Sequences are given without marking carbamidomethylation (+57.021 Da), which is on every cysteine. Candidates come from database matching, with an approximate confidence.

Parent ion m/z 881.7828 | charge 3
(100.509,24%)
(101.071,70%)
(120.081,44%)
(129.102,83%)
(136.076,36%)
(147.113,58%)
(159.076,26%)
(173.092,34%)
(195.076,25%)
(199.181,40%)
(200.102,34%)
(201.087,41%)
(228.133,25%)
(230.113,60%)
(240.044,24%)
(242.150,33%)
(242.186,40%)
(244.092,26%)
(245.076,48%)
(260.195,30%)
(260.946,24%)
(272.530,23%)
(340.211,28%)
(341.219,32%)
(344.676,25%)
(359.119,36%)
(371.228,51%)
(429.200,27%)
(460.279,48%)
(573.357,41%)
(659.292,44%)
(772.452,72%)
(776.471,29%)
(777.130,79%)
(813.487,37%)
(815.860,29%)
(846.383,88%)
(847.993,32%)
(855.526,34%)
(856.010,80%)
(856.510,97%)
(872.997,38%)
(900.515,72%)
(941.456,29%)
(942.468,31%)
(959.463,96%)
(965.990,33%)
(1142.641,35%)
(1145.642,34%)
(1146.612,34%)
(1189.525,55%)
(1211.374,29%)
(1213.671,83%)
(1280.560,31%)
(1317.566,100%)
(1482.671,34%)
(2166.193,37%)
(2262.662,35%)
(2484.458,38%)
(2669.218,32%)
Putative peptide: KLEGDSTDLN[Deamidated]DQIAELQAQIAELK (fairly confident)
PTMs: deamidation on N10; Molecular formula: C112H187N29O44; Calculated mass: 2642.3287 Da; Precursor mass error: -0.8 ppm; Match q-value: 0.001; Protein match: Myosin-9 (PAL_GLEAN10015410, L5KG11); Protein positions: 1073-1096; Protein's organism: Pteropus alecto; Measured neutral mass: 2642.327 Da; Residues whose order the peaks leave open: K1-L2, G4-D8, N10-D11, A18-Q19, A21-E22
Assigned peaks: 101.071 imm(Q); 129.102 y1-H2O; 147.113 y1; 242.186 b2; 260.195 y2; 359.119 internal N[Deamidated]DQ; 371.228 b3; 460.279 y4; 573.357 y5; 659.292 b12²⁺; 772.452 y7; 815.860 b15²⁺; 846.383 b8; 900.515 y8; 941.456 b9-H2O; 942.468 b9-H2O isotope; 959.463 b9; 1142.641 y10; 1189.525 b11; 1213.671 y11; 1317.566 b12

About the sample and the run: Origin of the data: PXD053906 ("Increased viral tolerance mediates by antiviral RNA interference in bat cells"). The analysed material came from Pteropus alecto. Enzyme: trypsin. MS/MS on Q Exactive HF, fragmentation by HCD.